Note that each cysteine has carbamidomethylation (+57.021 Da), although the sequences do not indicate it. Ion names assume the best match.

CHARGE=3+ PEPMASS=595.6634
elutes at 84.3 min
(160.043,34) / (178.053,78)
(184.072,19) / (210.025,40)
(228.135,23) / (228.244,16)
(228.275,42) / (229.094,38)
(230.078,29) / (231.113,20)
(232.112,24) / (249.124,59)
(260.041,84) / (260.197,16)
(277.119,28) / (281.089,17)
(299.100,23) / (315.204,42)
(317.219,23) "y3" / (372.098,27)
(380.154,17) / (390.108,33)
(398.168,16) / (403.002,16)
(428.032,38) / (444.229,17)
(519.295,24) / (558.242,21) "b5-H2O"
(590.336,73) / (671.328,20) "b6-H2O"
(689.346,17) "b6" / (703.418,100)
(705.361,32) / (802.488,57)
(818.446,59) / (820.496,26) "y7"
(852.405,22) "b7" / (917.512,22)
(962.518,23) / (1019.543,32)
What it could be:
1. EHHATIYIINLYAVK (strong, 90%)
Calculated monoisotopic mass: 1783.9621 Da
Precursor error: +3.5 ppm

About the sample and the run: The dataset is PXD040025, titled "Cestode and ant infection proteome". Sample organism: Temnothorax nylanderi. Digestion was done with trypsin. The instrument in this experiment was Q Exactive HF; ions were fragmented by HCD.